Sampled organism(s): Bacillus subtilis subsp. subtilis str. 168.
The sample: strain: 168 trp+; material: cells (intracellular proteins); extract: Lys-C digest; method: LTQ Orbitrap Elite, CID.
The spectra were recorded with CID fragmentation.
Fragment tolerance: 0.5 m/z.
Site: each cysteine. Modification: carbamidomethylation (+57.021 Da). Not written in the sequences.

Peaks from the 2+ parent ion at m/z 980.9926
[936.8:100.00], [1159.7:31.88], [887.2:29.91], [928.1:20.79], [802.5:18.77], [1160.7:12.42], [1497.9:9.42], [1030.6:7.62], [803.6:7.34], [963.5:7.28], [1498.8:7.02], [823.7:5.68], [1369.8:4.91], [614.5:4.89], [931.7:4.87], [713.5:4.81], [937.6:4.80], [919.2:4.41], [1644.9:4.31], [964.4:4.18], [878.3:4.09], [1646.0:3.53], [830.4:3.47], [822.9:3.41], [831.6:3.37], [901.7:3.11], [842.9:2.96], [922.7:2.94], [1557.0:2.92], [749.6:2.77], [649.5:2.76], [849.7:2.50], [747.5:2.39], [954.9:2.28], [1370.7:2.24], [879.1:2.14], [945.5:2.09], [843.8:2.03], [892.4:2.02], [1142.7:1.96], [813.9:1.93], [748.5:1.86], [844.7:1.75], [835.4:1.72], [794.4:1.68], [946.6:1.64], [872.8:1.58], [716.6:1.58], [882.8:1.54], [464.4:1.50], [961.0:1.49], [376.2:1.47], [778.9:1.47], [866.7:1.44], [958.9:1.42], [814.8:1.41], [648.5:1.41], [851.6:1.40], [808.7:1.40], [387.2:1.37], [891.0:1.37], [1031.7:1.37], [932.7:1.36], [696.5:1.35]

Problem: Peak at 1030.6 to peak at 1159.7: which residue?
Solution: Difference 129.1, in line with glutamate (E) (residue mass 129.0).

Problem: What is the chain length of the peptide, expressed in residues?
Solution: Residues: 18.

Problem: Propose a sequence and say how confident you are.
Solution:
1. HVPAPVDNAEEPLQFQVA | 99%

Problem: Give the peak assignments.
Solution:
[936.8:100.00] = b17 2+, [1159.7:31.88] = b11, [887.2:29.91] = b16 2+, [928.1:20.79] = unassigned, [802.5:18.77] = y7, [1160.7:12.42] = b11 iso1, [1497.9:9.42] = b14, [1030.6:7.62] = b10, [803.6:7.34] = y7 iso1, [963.5:7.28] = unassigned, [1498.8:7.02] = b14 iso1, [823.7:5.68] = unassigned, [1369.8:4.91] = b13, [614.5:4.89] = unassigned, [931.7:4.87] = y8, [713.5:4.81] = unassigned, [937.6:4.80] = unassigned, [919.2:4.41] = unassigned, [1644.9:4.31] = b15, [964.4:4.18] = unassigned, [878.3:4.09] = unassigned, [1646.0:3.53] = b15 iso1, [830.4:3.47] = b8, [822.9:3.41] = unassigned, [831.6:3.37] = unassigned, [901.7:3.11] = b9, [842.9:2.96] = unassigned, [922.7:2.94] = unassigned, [1557.0:2.92] = y14, [749.6:2.77] = b14 2+, [649.5:2.76] = unassigned, [849.7:2.50] = unassigned, [747.5:2.39] = unassigned, [954.9:2.28] = unassigned, [1370.7:2.24] = b13 iso1, [879.1:2.14] = unassigned, [945.5:2.09] = unassigned, [843.8:2.03] = unassigned, [892.4:2.02] = unassigned, [1142.7:1.96] = unassigned, [813.9:1.93] = unassigned, [748.5:1.86] = unassigned, [844.7:1.75] = unassigned, [835.4:1.72] = unassigned, [794.4:1.68] = unassigned, [946.6:1.64] = unassigned, [872.8:1.58] = unassigned, [716.6:1.58] = unassigned, [882.8:1.54] = unassigned, [464.4:1.50] = y4, [961.0:1.49] = unassigned, [376.2:1.47] = unassigned, [778.9:1.47] = unassigned, [866.7:1.44] = unassigned, [958.9:1.42] = unassigned, [814.8:1.41] = unassigned, [648.5:1.41] = unassigned, [851.6:1.40] = unassigned, [808.7:1.40] = unassigned, [387.2:1.37] = unassigned, [891.0:1.37] = unassigned, [1031.7:1.37] = b10 iso1, [932.7:1.36] = y8 iso1, [696.5:1.35] = unassigned

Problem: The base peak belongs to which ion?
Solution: Ion b17 2+ is the peak at m/z 936.8: the first 17 residues (HVPAPVDNAEEPLQFQV), charge 2+.